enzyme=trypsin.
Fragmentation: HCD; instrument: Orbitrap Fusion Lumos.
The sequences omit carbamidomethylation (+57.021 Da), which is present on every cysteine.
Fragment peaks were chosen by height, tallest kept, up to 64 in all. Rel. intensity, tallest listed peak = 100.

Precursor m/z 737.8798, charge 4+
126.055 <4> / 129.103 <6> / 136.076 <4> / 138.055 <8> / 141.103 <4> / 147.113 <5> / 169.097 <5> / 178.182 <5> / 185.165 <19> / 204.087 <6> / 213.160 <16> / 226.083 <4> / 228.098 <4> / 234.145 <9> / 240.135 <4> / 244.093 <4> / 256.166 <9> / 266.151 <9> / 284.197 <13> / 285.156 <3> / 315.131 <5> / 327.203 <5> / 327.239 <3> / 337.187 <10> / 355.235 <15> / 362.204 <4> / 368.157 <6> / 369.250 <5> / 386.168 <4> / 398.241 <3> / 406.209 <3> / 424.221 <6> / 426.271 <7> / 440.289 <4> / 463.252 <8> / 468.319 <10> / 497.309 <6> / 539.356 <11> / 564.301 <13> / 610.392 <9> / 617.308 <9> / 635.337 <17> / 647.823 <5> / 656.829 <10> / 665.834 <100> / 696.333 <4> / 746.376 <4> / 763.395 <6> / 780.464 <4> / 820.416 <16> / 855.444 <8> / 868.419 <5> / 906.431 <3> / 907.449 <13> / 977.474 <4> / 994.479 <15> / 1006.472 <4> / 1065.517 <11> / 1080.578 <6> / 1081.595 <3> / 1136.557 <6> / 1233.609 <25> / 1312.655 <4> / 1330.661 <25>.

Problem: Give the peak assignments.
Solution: 147.113 (y1 +K); 234.145 (y2 +S); 362.204 (y3 +Q); 463.252 (y4 +T); 564.301 (y5 +T); 635.337 (y6 +A); 763.395 (y7 +Q); 820.416 (y8 +G); 907.449 (y9 +S); 994.479 (y10 +S); 1065.517 (y11 +A); 1136.557 (y12 +A); 1233.609 (y13 +P); 617.308 (y13++); 1330.661 (y14 +P); 665.834 (y14++); 213.160 (b2 +VL); 284.197 (b3 +A); 355.235 (b4 +A); 468.319 (b5 +L); 539.356 (b6 +A); 610.392 (b7 +A); 129.103 (y1-H2O); 746.376 (y7-NH3); 1312.655 (y14-H2O); 656.829 (y14-H2O++); 780.464 (b9-H2O); 185.165 (a2); 327.239 (a4); 141.103 (int AP-CO); 169.097 (int AP); 240.135 (int PAA); 256.166 (int LAA); 266.151 (int APP); 327.203 (int AALA); 337.187 (int APPA); 369.250 (int LAAL); 424.221 (int PPAAS)

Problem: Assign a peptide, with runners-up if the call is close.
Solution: VLAALAASTGSSSVASSSAPPAASSGQATTQSK, very high

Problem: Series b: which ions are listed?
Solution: b2, b3, b4, b5, b6 and b7.

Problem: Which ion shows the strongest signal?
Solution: The peak at m/z 665.834 is assigned to y14++, which represents the last 14 residues (PPAASSGQATTQSK), charge 2+.